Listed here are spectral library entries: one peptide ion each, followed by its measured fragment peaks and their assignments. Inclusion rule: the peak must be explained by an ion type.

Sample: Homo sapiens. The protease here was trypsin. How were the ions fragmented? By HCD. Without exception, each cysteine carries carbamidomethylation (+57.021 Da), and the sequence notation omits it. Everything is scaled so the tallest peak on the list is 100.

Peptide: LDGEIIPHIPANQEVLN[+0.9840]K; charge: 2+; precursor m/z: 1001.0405
110.072 8 imm(H)
129.103 8 y1-18
147.113 7 y1
187.072 11 int GE
229.119 9 b2
235.120 79 int PH
243.135 8 int EI
251.151 6 int HI
262.142 9 y2
283.140 6 int PAN
286.139 11 b3
300.155 23 int GEI
302.099 32 int DGE
342.204 5 int EVL
348.204 20 int IPH
375.224 8 y3
387.188 9 a4
397.173 23 b4-18
411.198 6 int PANQ
413.240 7 int GEII
415.183 67 b4
461.288 5 int IIPH
474.295 6 y4
500.273 17 a5
510.258 16 b5-18
528.267 37 b5
540.242 12 int PANQE
639.312 13 int PANQEV
641.345 7 b6
680.867 12 y12^2
875.462 18 b8
988.549 21 b9
995.517 6 y9-18
996.510 6 y9-17
1013.531 100 y9
1126.616 16 y10
1263.675 7 y11
1342.733 8 y12-18
1360.730 72 y12
Match confidence: 0.98

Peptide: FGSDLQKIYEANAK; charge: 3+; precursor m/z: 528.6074
120.081 100 imm(F)
129.102 21 y1-18
130.087 5 y1-17
136.076 6 imm(Y)
147.113 8 y1
177.102 11 a2
201.124 3 y2-17
205.097 13 b2
218.150 6 y2
229.118 2 int DL
242.077 6 int GSD-18
242.150 5 int LQ
257.161 2 int QK
260.088 8 int GSD
293.112 3 int YE
315.167 4 y3-17
316.151 2 int SDL
332.193 5 y3
373.171 5 int GSDL
386.204 3 y4-17
403.230 14 y4
407.157 3 b4
468.760 3 y8^2
514.266 3 y5-18
523.785 4 y9-18^2
524.280 4 y9-17^2
532.274 11 y5
589.332 7 y10^2
646.847 4 y11^2
678.314 2 y6-17
690.362 11 y12^2
695.336 37 y6
709.869 5 y13-18^2
718.873 38 y13^2
748.397 4 a7
776.390 2 b7
808.420 24 y7
919.494 2 y8-17
936.515 15 y8
1047.548 3 y9-17
1064.571 4 y9
Match confidence: 0.99

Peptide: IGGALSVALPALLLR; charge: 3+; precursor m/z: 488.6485
171.113 5 b2
175.119 17 y1
242.151 5 int GAL
271.177 8 y2-17
282.181 9 int ALP
299.172 8 b4
341.734 33 y6^2
395.266 4 int LPAL
401.287 7 y3
481.278 4 b6-18
514.371 17 y4
580.345 5 b7-18
585.409 21 y5
598.356 4 b7
651.385 5 b8-18
669.394 4 b8
682.461 100 y6
795.542 5 y7
866.584 7 y8
Match confidence: 0.99

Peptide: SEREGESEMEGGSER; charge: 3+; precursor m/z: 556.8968
102.055 26 imm(E)
104.053 29 imm(M)
175.119 16 y1
189.087 7 a2
199.072 8 b2-18
217.082 12 b2
233.095 6 int EM-28
261.091 9 int EM
304.161 5 y2
373.182 5 b3
383.163 5 y7^2
391.193 13 y3
443.681 10 b8-18^2
448.216 18 y4
452.684 4 b8^2
488.211 4 y5-17
505.237 100 y5
559.245 5 b5
616.270 15 y6-18
634.279 67 y6
660.293 5 a6
688.292 22 b6
757.312 10 b7-18
765.320 27 y7
775.322 14 b7
876.365 11 a8
894.352 3 y8
904.365 62 b8
1035.403 12 b9
Match confidence: 0.99

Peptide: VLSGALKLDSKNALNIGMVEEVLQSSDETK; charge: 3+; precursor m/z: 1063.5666
129.103 54 y1-18
147.113 14 y1
185.165 40 a2
213.160 22 b2
240.134 24 int LSG-18
248.162 14 y2
258.145 24 int LSG
299.171 60 int NAL
358.161 38 int VEE
359.197 17 y3-18
413.214 25 int NALN
428.250 18 b5
579.264 43 y5
666.294 86 y6
777.334 15 y7-17
794.355 49 y7
819.490 17 b16^2
907.427 73 y8
1006.509 25 y9
1039.015 100 y19^2
1135.545 21 y10
1264.573 91 y11
1363.664 24 y12
1494.706 14 y13
1551.712 93 y14
2077.027 96 y19
Match confidence: 0.99

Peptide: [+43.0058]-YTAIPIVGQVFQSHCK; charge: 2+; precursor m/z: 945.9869
101.071 17 imm(Q)
110.071 11 imm(H)
120.081 34 imm(F)
129.102 14 y1-18
136.076 14 imm(Y)
147.113 10 y1
183.149 19 int IP-28
186.087 12 int GQ
207.076 11 b1
211.144 14 int IP
290.114 54 b2-18
308.124 39 b2
310.214 7 int PIV
361.151 100 b3-18
379.161 65 b3
444.202 5 y3
492.247 9 b4
700.359 23 y12^2
806.356 17 y6
1090.507 22 y9
1189.584 24 y10
1399.714 100 y12
Match confidence: 0.90